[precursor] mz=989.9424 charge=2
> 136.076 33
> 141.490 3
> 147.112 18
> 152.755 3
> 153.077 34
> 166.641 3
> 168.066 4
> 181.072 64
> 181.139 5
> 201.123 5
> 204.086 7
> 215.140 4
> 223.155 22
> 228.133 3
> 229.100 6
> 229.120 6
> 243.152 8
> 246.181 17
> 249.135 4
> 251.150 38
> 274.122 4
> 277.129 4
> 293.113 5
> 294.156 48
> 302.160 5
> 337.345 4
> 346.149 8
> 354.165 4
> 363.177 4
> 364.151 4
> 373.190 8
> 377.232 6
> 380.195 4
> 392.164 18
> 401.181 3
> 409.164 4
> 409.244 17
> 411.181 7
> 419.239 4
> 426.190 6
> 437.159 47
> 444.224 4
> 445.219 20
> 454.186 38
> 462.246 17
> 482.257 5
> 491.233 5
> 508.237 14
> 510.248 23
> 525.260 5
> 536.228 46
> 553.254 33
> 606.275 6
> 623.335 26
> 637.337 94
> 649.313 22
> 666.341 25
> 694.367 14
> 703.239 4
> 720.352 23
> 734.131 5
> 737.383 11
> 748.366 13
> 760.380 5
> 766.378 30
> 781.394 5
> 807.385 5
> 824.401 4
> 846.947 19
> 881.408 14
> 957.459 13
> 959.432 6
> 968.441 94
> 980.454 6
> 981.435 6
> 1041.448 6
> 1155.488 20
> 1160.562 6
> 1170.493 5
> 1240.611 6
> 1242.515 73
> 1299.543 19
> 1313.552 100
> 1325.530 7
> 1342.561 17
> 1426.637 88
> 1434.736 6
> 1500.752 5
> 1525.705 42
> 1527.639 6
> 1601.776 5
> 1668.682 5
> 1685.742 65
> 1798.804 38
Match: [+43.0058]-HLC[+57.0215]VLASNC[+57.0215]DEPMYVK
How sure: firm
Modified residues: carbamylation on the N-terminus, carbamidomethylation on C3 and carbamidomethylation on C9 | Elemental formula: C83H131N23O27S3 | Theoretical neutral mass: 1977.8747 Da | Precursor mass error: -2.2 ppm | Share of listed intensity explained: 60% | Backbone bonds with an ion: 14 of 15 | Source protein: Small ribosomal subunit protein eS12 (RPS12, P25398) | Measured neutral mass: 1977.870 Da | Residues the ladder does not order: P12-M13
Explained peaks: 1313.55 y11; 637.34 y5; 1426.64 y12; 1242.52 y10; 1685.74 y14; 181.07 b1; 294.16 b2; 1525.71 y13; 1798.80 y15; 454.19 b3; 153.08 a1; 136.08 imm. Y; 553.25 b4; 766.38 y6; 666.34 b5; 1155.49 y9; 147.11 y1; 392.16 int. PMY; 409.24 y3; 1342.56 b11; 246.18 y2; 881.41 y7; 748.37 y6-H2O; 737.38 b6; 373.19 int. LC[+57.0215]V; 1325.53 b11-NH3; 426.19 a3; 981.44 prec-NH3++; 229.10 int. PM; 1041.45 y8; 525.26 a4; 491.23 int. PMYV; 1668.68 y14-NH3; 824.40 b7; 274.12 int. LC[+57.0215]

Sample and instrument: Sample from Homo sapiens. The sample: strain: HCA2-hTert; material: primary fibroblasts; genotype: wild type; treatment: heavy SILAC labeling (13C6 Arg, 13C6 Lys); time: 4 days of labeling; medium: SILAC MEM with 15% dialyzed FBS; setting: confluent quiescent culture; fraction: 4. Ion dissociation was performed by HCD.